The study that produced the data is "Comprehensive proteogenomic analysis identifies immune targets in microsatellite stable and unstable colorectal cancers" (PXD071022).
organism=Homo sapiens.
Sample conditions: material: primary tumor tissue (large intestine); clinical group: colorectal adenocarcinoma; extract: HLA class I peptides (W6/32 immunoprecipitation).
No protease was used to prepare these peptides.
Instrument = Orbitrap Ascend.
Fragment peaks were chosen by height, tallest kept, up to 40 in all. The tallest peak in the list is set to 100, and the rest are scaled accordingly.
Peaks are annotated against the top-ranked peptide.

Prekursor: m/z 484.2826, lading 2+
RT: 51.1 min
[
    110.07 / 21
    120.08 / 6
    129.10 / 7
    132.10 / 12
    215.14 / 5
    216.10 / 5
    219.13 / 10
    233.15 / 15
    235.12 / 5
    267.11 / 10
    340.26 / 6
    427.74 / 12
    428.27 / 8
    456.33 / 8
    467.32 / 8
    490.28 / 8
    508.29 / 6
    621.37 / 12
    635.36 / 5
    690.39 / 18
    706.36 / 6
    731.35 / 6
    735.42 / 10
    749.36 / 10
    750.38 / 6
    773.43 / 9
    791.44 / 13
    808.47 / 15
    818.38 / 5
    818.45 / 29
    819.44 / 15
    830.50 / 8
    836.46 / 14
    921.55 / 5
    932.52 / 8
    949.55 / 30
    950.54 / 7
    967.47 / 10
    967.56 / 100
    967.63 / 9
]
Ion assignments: 132.10 -> y(1), 233.15 -> y(2), 830.50 -> y(7), 267.11 -> b(2), 508.29 -> b(4), 621.37 -> b(5), 735.42 -> b(6), 836.46 -> b(7), 215.14 -> y(2)-H2O, 490.28 -> b(4)-H2O, 818.45 -> b(7)-H2O, 819.44 -> b(7)-NH3, 808.47 -> a(7), 967.56 -> precursor, 110.07 -> imm(H)
Call: HEKLLNTL (almost certain, 98%)
Mods: none; Formula: C43H74N12O13; Calculated monoisotopic mass: 966.5498 Da; Protein: Dual E2 ubiquitin-conjugating enzyme/E3 ubiquitin-protein ligase BIRC6 (BIRC6, Q9NR09); Organism: Homo sapiens; Observed mass: 966.551 Da; Order not shown by the fragments: K3-L4